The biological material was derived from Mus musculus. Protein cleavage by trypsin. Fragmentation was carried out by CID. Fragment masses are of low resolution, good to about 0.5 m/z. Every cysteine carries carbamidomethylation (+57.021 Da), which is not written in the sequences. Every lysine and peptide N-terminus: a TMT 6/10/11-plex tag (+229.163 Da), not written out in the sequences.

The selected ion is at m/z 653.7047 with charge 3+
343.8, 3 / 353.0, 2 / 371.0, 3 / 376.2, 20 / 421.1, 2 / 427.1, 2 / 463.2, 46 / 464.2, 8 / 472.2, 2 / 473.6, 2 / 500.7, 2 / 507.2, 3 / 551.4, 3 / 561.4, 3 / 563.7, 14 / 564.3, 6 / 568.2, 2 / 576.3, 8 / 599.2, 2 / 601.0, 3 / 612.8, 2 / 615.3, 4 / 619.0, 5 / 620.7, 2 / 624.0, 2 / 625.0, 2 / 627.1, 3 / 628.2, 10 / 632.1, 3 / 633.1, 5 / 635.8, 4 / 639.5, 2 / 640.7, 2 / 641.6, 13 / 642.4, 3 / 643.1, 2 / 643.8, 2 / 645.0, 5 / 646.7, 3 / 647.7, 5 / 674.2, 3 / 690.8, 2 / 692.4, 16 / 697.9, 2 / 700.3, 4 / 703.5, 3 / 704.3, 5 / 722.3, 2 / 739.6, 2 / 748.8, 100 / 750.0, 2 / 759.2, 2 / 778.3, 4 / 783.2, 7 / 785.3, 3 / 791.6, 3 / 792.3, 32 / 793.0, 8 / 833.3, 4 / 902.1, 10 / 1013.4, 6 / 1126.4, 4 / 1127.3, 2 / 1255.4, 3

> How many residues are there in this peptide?
Its length is 13 residues.

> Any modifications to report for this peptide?
No, nothing to report.

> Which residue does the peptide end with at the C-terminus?
Lysine, symbol K.

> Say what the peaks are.
376.2 y1; 463.2 y2; 464.2 y2 iso1; 507.2 b7^2; 563.7 b8^2; 576.3 y3; 628.2 b9^2; 692.4 b10^2; 704.3 y4; 748.8 b11^2; 785.3 b5; 792.3 b12^2; 833.3 y5; 1013.4 b7

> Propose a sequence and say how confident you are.
QLEQGPMIEQLSK
Estimated confidence: 0.99

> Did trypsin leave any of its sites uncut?
The peptide contains none.

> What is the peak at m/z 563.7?
It is b8^2 at m/z 563.7: the first 8 residues (QLEQGPMI), charge 2+.

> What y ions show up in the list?
y1, y2, y3, y4 and y5.

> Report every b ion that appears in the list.
b5, b7, b8, b9, b10, b11 and b12.